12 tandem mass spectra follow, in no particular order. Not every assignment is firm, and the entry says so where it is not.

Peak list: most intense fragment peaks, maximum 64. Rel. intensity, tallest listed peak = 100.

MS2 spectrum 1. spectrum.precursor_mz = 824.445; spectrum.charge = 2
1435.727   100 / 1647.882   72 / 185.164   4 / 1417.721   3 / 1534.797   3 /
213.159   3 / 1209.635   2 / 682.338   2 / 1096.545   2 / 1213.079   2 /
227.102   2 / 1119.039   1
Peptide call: LVPELDTVVPLESSK, carrying a sodium ion in place of a proton (+21.982 Da) at an undetermined site - tentative, 40%
Annotated peaks: a2 (185.164); b2 (213.159); PE internal (227.102); y6 (682.338); y10 (1096.545); y11 (1209.635); y13-18 (1417.721); y13 (1435.727); y14 (1534.797); p (1647.882)

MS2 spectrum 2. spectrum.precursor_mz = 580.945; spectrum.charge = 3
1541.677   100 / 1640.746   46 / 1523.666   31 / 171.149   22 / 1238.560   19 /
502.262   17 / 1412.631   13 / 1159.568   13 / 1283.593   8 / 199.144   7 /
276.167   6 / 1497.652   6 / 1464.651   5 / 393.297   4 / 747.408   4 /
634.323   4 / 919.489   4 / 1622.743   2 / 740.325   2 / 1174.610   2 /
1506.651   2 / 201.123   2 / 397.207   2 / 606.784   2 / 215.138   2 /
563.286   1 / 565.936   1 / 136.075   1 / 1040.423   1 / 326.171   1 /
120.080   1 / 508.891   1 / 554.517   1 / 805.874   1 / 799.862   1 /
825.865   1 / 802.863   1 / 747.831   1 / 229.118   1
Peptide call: unidentified

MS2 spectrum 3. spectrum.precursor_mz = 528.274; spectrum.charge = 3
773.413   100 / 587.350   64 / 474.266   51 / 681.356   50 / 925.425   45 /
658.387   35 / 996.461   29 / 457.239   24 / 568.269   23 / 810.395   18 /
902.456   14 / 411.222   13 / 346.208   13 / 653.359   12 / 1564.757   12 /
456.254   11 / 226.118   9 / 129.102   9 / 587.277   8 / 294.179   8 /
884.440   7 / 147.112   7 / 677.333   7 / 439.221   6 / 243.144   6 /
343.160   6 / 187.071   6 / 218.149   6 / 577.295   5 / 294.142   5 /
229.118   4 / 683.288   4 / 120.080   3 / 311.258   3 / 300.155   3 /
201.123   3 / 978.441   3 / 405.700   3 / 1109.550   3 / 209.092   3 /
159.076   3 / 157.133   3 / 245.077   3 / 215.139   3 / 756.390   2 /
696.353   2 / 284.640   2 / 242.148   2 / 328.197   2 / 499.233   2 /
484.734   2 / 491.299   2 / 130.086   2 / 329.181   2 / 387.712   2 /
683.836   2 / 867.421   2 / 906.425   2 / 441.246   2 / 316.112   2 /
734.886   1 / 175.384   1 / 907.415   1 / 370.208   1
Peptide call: NKLN[Ammonia-loss]DLEDALQQAK - tentative, 60% / N[Ammonia-loss]KLNDLEDALQQAK - doubtful, 10%
These differ only in where the modification sits.
Annotated peaks (top candidate): y1-18 (129.102); y1-17 (130.086); y1 (147.112); DA-28 internal (159.076); DA internal (187.071); y2-17 (201.123); y2 (218.149); b2-17 (226.118); DL internal (229.118); LQ internal (242.148); b2 (243.144); ED internal (245.077); b5(2+) (284.640); y5(2+) (294.179); DAL internal (300.155); EDA internal (316.112); y3-18 (328.197); y3-17 (329.181); y3 (346.208); LQQ internal (370.208); b7(2+) (405.700); LN[Ammonia-loss]DL internal (439.221); ALQQ internal (441.246); y4-18 (456.254); y4-17 (457.239); y4 (474.266); b5 (568.269); y5 (587.350); a6 (653.359); y6 (658.387); b6 (681.356); y13(2+) (734.886); y7-17 (756.390); y7 (773.413); b7 (810.395); y8-18 (884.440); y8 (902.456); b8-18 (907.415); b8 (925.425); b9-18 (978.441); b9 (996.461); b10 (1109.550)

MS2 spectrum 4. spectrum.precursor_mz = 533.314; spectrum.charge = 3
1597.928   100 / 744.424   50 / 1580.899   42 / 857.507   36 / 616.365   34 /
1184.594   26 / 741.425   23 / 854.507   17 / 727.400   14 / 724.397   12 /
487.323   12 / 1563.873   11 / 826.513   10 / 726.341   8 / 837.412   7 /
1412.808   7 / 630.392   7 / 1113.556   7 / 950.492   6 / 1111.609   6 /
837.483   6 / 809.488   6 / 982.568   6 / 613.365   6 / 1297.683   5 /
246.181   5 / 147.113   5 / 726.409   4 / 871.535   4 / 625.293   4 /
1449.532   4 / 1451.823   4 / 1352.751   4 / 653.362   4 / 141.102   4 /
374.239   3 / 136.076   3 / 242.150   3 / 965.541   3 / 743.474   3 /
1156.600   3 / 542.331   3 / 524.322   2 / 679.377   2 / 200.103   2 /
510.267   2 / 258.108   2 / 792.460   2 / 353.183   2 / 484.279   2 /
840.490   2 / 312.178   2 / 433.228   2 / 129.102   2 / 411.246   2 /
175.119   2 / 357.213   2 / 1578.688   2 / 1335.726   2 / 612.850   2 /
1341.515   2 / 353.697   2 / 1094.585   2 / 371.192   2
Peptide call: [Carbamidomethyl]-KKVEAQLQELQVK - doubtful, 35% / K[Carbamidomethyl]KVEAQLQELQVK - doubtful, 25% / KK[Carbamidomethyl]VEAQLQELQVK - doubtful, 10%
These differ only in where the modification sits.
Annotated peaks (top candidate): y1-18 (129.102); y1 (147.113); AQ internal (200.103); QL internal (242.150); y2 (246.181); QE internal (258.108); LQE-18 internal (353.183); y3-17 (357.213); LQE internal (371.192); y3 (374.239); y8-18(2+) (484.279); y4 (487.323); b4-18 (524.322); b4 (542.331); b10(2+) (612.850); b5 (613.365); y5 (616.365); b6-17 (724.397); b12(2+) (726.409); y6-17 (727.400); b6 (741.425); y6 (744.424); a7 (826.513); b7-17 (837.483); b7 (854.507); y7 (857.507); b8-17 (965.541); b8 (982.568); b9-17 (1094.585); b9 (1111.609); b11-17 (1335.726); b11 (1352.751); y12 (1412.808); b12 (1451.823); p (1597.928)

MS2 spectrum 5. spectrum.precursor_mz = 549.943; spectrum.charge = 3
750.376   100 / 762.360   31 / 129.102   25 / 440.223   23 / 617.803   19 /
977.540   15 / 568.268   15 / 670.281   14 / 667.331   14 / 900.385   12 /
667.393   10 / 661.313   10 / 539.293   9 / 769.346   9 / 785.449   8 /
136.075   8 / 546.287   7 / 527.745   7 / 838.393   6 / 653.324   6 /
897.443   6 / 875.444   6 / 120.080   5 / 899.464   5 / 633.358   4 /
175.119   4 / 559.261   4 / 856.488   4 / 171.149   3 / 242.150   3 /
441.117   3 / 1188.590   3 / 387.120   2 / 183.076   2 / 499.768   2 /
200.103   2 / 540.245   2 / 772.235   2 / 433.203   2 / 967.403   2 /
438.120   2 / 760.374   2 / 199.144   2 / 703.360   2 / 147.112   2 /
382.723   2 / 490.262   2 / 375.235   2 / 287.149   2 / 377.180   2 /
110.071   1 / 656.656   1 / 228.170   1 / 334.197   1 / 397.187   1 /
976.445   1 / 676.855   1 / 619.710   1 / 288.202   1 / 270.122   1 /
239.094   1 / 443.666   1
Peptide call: DDPRADVKPYDVTR as its M+1 isotope - confident, 99%
Annotated peaks: imm Y (136.075); y1 (175.119); VK internal (228.170); y3 (375.235); b8-18(2+) (440.223); y4 (490.262); PRADV internal (539.293); y5 (653.324); PRADVK internal (667.393); b6 (670.281); y6 (750.376); b7 (769.346); b8 (897.443); y8 (977.540)

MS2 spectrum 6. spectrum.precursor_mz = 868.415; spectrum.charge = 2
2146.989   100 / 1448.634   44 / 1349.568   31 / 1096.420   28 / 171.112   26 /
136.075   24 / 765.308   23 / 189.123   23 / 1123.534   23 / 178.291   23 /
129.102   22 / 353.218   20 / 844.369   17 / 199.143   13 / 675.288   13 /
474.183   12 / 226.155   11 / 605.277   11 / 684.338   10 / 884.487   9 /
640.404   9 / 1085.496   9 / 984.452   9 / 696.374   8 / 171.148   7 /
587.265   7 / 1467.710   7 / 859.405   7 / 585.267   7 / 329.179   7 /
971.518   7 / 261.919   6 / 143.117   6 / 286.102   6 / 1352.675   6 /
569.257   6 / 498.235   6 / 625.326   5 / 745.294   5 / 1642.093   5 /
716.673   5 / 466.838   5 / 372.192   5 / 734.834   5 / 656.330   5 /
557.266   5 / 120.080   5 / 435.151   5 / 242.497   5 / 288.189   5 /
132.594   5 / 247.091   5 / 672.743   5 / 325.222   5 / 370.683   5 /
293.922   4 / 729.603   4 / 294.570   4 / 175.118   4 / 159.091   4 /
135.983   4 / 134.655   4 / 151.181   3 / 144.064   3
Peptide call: DTSSTLC[Carbamidomethyl]SPM[Oxidation]PGVVVAV - fairly confident, 85%
Annotated peaks: y2-18 (171.112); y2 (189.123); b3-18 (286.102); y3 (288.189); PGVV internal (353.218); b5-18 (474.183); PM[Oxidation]PGV internal (498.235); b6-18 (587.265); b6 (605.277); y7 (640.404); b7 (765.308); p-18(2+) (859.405); y9 (884.487); y10 (971.518); b10 (1096.420); b13 (1349.568); b14 (1448.634)

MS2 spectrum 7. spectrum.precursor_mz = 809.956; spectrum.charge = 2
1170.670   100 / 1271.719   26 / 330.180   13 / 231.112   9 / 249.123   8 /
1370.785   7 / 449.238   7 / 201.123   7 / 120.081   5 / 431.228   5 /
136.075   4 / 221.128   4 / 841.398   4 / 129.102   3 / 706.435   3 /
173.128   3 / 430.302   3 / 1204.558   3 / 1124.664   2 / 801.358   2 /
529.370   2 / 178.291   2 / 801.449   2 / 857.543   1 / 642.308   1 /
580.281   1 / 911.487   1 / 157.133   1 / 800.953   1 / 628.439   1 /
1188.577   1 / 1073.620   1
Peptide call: FTVTPS[Formyl]TTQVVGILK - tentative, 45% / FTVTPST[Formyl]TQVVGILK - tentative, 40%
These differ only in where the modification sits.
Annotated peaks (top candidate): imm F (120.081); y1-18 (129.102); TV-28 internal (173.128); TV internal (201.123); a2 (221.128); b2-18 (231.112); b2 (249.123); b3-18 (330.180); y4 (430.302); b4-18 (431.228); b4 (449.238); y5 (529.370); y6 (628.439); PS[Formyl]TTQV internal (642.308); p-18(2+) (800.953); p-17(2+) (801.449); y8 (857.543); y10 (1073.620); y11 (1170.670); y12 (1271.719); y13 (1370.785)

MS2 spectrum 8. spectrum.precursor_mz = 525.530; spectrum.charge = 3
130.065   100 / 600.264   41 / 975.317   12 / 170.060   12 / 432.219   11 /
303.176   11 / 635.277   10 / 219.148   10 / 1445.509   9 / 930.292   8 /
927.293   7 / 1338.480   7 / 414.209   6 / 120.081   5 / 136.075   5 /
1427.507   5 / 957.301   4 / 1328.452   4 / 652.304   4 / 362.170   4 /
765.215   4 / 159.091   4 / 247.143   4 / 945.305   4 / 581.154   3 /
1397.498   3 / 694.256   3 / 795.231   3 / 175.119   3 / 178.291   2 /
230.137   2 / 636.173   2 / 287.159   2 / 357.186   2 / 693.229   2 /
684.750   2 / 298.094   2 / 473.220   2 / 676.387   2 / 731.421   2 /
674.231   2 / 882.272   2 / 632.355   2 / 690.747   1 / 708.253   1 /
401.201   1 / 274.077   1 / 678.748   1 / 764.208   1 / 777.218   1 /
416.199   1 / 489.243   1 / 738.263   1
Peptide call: VFDYSEYWEGAR + an iron(III) ion in place of three protons (+52.911 Da) (site open) - fairly confident, 90%
Annotated peaks: imm F (120.081); imm Y (136.075); imm W (159.091); y1 (175.119); a2 (219.148); b2 (247.143); y3 (303.176); b3 (362.170); y4-18 (414.209); y4 (432.219); y11(2+) (738.263); y7-18 (945.305)

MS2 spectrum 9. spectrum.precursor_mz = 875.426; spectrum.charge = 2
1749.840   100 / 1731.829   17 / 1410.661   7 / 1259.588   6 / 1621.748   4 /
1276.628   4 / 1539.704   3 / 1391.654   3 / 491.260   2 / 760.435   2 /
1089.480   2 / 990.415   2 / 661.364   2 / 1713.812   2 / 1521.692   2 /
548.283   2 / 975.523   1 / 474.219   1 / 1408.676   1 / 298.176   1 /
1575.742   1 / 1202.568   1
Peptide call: YVRELEQANDDLER - doubtful, 20% / KETNLC[Carbamidomethyl]LSADVSE[Carbamidomethyl]AR - doubtful, 20% / KETNLC[Carbamidomethyl]LSAD[Carbamidomethyl]VSEAR - doubtful, 15%
Annotated peaks (top candidate): b4 (548.283); b5 (661.364); y9 (1089.480); y10 (1202.568); b13 (1575.742); p (1749.840)

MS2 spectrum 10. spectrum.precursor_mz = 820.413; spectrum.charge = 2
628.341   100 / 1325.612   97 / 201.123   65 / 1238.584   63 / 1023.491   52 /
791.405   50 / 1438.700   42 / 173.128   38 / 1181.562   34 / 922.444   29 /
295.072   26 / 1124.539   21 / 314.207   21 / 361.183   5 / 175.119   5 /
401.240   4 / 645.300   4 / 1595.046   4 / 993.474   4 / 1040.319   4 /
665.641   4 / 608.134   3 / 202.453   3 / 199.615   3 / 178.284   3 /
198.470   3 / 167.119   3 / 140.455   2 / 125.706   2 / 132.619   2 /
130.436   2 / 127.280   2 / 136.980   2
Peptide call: GGSRTTYTQATQNVR - doubtful, 35%
Annotated peaks: y1 (175.119); b10 (1023.491); b11 (1124.539)

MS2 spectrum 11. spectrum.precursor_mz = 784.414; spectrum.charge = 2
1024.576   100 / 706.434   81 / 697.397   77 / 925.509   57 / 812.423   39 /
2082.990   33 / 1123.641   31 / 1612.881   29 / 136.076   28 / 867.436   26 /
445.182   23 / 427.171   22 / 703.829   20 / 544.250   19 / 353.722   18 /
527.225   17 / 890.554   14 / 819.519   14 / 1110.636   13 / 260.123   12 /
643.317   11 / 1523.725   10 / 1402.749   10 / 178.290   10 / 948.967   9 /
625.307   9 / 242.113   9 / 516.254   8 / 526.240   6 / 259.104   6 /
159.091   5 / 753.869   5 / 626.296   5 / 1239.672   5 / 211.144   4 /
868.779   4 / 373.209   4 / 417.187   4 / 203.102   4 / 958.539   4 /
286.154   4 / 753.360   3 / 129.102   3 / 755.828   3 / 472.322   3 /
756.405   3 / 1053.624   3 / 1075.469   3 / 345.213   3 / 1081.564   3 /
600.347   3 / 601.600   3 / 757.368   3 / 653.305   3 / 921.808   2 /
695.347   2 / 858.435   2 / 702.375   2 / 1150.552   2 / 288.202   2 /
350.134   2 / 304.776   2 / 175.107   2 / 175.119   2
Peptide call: no peptide assigned

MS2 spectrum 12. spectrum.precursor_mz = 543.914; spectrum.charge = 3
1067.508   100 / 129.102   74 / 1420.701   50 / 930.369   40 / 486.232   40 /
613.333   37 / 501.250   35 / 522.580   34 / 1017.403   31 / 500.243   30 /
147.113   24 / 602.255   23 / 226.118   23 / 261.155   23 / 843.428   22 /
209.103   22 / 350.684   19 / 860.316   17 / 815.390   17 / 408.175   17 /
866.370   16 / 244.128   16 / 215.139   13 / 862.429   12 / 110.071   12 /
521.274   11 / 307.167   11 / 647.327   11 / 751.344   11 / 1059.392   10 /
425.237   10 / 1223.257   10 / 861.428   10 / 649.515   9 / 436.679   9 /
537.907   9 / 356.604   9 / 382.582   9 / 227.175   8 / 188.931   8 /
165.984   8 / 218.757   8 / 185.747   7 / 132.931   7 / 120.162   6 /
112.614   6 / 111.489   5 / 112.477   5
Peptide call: NKEQLSDMM[Dioxidation]M[Oxidation]INK - leaning, 65% / NKEQLSDM[Dioxidation]MM[Oxidation]INK - doubtful, 20%
These differ only in where the modification sits.
Annotated peaks (top candidate): y1-18 (129.102); y1 (147.113); b2-17 (226.118); y2-17 (244.128); y2 (261.155); b5(2+) (307.167); b6(2+) (350.684); y6(2+) (408.175); b4 (500.243); y4 (521.274); p-64(3+) (522.580); p-18(3+) (537.907); b5 (613.333); y6-64 (751.344); b7 (815.390); y7-64 (866.370); y7 (930.369); y8 (1017.403)

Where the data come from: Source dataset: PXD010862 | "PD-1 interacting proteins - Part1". The specimen is from Mus musculus. Digestion of the proteins employed trypsin. What were the spectra measured on? Orbitrap Fusion Lumos. The software merged each recognised isotope cluster into one peak at charge 1.